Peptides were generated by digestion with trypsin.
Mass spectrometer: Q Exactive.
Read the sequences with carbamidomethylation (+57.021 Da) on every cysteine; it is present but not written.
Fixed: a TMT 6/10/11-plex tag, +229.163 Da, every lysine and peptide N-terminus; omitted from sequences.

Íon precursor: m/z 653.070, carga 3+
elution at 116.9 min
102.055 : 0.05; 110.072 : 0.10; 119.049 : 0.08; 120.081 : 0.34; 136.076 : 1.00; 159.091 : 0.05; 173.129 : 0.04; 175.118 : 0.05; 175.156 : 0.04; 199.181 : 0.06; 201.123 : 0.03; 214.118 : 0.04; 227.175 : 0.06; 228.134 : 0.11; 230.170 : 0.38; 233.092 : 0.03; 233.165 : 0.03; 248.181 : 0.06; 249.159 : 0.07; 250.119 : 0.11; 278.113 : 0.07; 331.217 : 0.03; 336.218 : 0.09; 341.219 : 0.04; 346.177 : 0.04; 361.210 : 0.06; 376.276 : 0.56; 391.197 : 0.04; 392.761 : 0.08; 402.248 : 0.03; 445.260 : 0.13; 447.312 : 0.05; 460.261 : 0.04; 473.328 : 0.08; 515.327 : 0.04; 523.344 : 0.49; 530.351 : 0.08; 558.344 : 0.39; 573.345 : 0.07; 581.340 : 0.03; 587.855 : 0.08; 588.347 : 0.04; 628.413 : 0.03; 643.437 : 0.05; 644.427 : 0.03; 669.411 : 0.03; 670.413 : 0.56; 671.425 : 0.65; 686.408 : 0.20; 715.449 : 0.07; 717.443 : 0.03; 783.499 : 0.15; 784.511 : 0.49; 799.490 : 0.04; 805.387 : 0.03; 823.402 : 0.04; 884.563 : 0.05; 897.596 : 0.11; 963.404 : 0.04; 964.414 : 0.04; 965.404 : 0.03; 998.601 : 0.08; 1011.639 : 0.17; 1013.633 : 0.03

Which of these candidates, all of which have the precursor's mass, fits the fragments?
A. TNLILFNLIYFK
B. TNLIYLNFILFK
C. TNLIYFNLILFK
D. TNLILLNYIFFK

D, namely TNLILLNYIFFK. Counting the matched b and y ions gives 9 for A, 6 for B, 6 for C and 11 for D.

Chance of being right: 99%
Fragment matches: y(1) (376.276), y(2) (523.344), y(3) (670.413), y(4) (783.499), b(1) (331.217), b(2) (445.260), b(3) (558.344), b(4) (671.425), b(5) (784.511), b(6) (897.596), b(7) (1011.639), a(3) (530.351), a(4) (643.437), int LI-CO (199.181), int LI (227.175), int NL (228.134), int NY-CO (250.119), int NY (278.113), int NLI (341.219), int LNY (391.197), Imm-F (120.081), Imm-Y (136.076), intact tag (230.170)